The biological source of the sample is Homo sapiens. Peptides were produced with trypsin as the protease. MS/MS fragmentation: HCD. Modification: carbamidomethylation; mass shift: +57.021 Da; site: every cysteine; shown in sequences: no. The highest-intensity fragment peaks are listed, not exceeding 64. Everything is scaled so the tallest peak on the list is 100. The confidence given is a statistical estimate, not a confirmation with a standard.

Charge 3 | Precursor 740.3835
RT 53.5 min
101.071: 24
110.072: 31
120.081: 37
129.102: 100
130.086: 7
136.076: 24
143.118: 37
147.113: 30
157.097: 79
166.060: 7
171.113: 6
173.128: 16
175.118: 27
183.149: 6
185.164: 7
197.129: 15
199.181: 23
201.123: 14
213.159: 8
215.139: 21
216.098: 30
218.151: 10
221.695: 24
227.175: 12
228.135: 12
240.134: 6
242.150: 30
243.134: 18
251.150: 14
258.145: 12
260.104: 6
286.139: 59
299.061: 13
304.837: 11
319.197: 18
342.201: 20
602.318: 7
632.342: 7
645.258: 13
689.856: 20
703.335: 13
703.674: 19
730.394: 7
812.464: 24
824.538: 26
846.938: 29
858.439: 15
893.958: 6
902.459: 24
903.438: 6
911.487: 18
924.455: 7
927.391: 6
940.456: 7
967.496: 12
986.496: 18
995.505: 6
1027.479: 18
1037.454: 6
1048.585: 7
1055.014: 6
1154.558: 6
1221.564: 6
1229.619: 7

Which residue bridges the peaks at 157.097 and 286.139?
The distance between the peaks is 129.042, which fits the residue mass of glutamate (E), 129.043.

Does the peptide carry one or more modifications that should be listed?
Yes: carbamylation on the N-terminus.

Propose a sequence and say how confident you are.
1) [Carbamyl]-LEIQSQVDSQHVGHSVLTAK | very high

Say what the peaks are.
101.071 [imm. Q]; 110.072 [imm. H]; 129.102 [a1]; 130.086 [y1-NH3]; 147.113 [y1]; 157.097 [b1]; 185.164 [internal-VL-CO]; 197.129 [internal-LT-H2O]; 201.123 [y2-NH3]; 213.159 [internal-VL]; 215.139 [internal-LT]; 216.098 [internal-QS]; 218.151 [y2]; 228.135 [internal-QV]; 242.150 [internal-IQ]; 243.134 [internal-EI]; 258.145 [a2]; 286.139 [b2]; 319.197 [y3]; 632.342 [y12++]; 689.856 [y13++]; 730.394 [y14-H2O++]; 812.464 [y8]; 846.938 [y16++]; 902.459 [y17-NH3++]; 967.496 [y18++]; 1048.585 [y10]

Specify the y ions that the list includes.
y1, y2, y3, y8, y10, y12, y13, y16 and y18.

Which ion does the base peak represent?
The signal at m/z 129.102 is annotated a1: the first residue (L), charge 1+, minus CO.

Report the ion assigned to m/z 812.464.
It is y8 at m/z 812.464: the last 8 residues (GHSVLTAK), charge 1+.

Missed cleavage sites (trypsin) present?
None were missed.